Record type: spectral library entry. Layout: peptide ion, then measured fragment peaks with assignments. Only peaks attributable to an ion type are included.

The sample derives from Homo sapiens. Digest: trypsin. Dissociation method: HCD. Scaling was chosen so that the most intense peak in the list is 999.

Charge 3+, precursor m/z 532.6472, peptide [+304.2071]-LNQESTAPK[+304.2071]
243.108 -> I=21 (internal NQ)
258.108 -> I=38 (internal QE)
274.691 -> I=343 (y2^2+)
305.216 -> I=186 (intact tag)
390.305 -> I=63 (a1)
418.300 -> I=389 (b1)
451.322 -> I=327 (y1)
504.348 -> I=31 (a2)
548.374 -> I=999 (y2)
619.411 -> I=61 (y3)
632.406 -> I=63 (a3)
643.374 -> I=51 (b3-NH3)
660.401 -> I=446 (b3)
720.458 -> I=26 (y4)
761.450 -> I=44 (a4)
772.410 -> I=32 (b4-NH3)
789.443 -> I=144 (b4)
807.491 -> I=32 (y5)
858.466 -> I=75 (b5-H2O)
876.476 -> I=44 (b5)
959.512 -> I=61 (b6-H2O)
977.523 -> I=27 (b6)
ID confidence: 99%

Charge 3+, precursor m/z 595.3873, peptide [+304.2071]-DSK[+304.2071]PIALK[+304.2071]
305.215 -> I=446 (intact tag)
420.243 -> I=507 (b1)
451.322 -> I=748 (y1)
470.292 -> I=358 (b3^2+)
564.404 -> I=474 (y2)
575.361 -> I=186 (b5^2+)
610.880 -> I=219 (b6^2+)
611.381 -> I=229 (b6^2+ 13C)
635.443 -> I=498 (y3)
639.446 -> I=77 (y6^2+)
667.423 -> I=187 (b7^2+)
682.961 -> I=232 (y7^2+)
845.578 -> I=999 (y5)
1149.713 -> I=73 (b5)
ID confidence: 99%

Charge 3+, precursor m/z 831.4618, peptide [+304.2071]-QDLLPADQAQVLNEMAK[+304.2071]
141.102 -> I=32 (internal PA-CO)
169.097 -> I=59 (internal PA)
200.103 -> I=49 (internal QA)
200.139 -> I=32 (internal QV-CO)
228.134 -> I=45 (internal QV)
244.093 -> I=86 (internal DQ)
284.124 -> I=141 (internal PAD)
305.215 -> I=52 (intact tag)
315.130 -> I=30 (internal ADQ)
328.162 -> I=16 (internal QAQ)
357.177 -> I=28 (internal LNE)
412.183 -> I=200 (internal PADQ)
433.275 -> I=45 (b1)
451.321 -> I=245 (y1)
483.219 -> I=84 (internal PADQA)
522.358 -> I=223 (y2)
548.300 -> I=195 (b2)
611.278 -> I=108 (internal PADQAQ)
633.389 -> I=29 (a3)
653.398 -> I=163 (y3)
661.384 -> I=349 (b3)
746.474 -> I=77 (a4)
764.437 -> I=32 (y4-H2O)
774.468 -> I=999 (b4)
782.441 -> I=70 (y4)
879.459 -> I=25 (y5-NH3)
896.484 -> I=120 (y5)
942.558 -> I=61 (b6)
992.542 -> I=20 (y6-NH3)
1009.567 -> I=75 (y6)
1057.585 -> I=88 (b7)
1108.645 -> I=19 (y7)
1185.645 -> I=34 (b8)
1256.680 -> I=42 (b9)
1257.683 -> I=45 (b9 13C)
ID confidence: 99%

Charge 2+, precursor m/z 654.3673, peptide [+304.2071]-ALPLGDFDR
112.087 -> I=52 (immonium R-NH3)
120.081 -> I=237 (immonium F)
158.092 -> I=124 (y1-NH3)
175.119 -> I=999 (y1)
183.149 -> I=103 (internal LP-CO)
211.144 -> I=50 (internal LP)
263.102 -> I=53 (internal DF)
268.165 -> I=78 (internal PLG)
273.119 -> I=135 (y2-NH3)
290.145 -> I=59 (y2)
305.214 -> I=129 (intact tag)
348.257 -> I=105 (a1)
376.253 -> I=443 (b1)
383.193 -> I=185 (internal PLGD)
420.186 -> I=39 (y3-NH3)
435.151 -> I=39 (internal GDFD)
437.214 -> I=861 (y3)
461.342 -> I=57 (a2)
489.337 -> I=596 (b2)
530.259 -> I=50 (internal PLGDF)
592.233 -> I=49 (y5-NH3)
609.259 -> I=54 (y5)
645.288 -> I=137 (internal PLGDFD)
699.469 -> I=84 (b4)
802.371 -> I=151 (y7-NH3)
819.397 -> I=322 (y7)
871.518 -> I=166 (b6)
932.476 -> I=152 (y8)
ID confidence: 99%

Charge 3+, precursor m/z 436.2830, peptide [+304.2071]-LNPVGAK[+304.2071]
305.215 -> I=87 (intact tag)
390.304 -> I=30 (a1)
418.299 -> I=149 (b1)
451.320 -> I=143 (y1)
504.347 -> I=66 (a2)
522.357 -> I=37 (y2)
532.341 -> I=999 (b2)
579.378 -> I=378 (y3)
678.448 -> I=15 (y4)
ID confidence: 99%